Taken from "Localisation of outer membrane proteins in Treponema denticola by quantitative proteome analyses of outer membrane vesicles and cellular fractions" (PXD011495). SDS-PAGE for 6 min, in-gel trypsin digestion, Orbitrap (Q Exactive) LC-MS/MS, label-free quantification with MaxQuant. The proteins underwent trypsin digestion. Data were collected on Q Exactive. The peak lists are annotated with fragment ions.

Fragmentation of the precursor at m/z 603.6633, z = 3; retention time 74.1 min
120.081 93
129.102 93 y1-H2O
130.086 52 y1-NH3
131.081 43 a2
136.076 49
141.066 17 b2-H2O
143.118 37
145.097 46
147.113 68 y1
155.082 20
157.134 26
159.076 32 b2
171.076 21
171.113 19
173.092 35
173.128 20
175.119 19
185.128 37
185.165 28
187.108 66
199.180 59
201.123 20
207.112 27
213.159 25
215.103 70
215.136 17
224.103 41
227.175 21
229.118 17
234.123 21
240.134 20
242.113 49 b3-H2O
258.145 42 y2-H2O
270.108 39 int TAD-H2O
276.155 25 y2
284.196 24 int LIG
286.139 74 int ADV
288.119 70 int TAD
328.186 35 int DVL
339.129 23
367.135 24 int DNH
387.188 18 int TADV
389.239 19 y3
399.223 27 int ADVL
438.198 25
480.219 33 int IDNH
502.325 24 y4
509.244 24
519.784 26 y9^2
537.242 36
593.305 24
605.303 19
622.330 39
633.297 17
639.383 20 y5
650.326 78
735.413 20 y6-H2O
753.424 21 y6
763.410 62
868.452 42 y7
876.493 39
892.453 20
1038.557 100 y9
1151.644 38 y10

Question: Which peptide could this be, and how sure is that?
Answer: ASTADVLIGIDNHLIEK
Confidence: 0.99

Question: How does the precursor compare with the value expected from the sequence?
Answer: Error +0.1 ppm vs. calculated m/z 603.6633.

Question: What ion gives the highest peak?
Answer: The peak at m/z 1038.557 is assigned to y9, which represents the last 9 residues (GIDNHLIEK), charge 1+.

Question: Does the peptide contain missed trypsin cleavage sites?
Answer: Missed sites: 0.

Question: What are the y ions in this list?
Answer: y1, y2, y3, y4, y5, y6, y7, y9 and y10.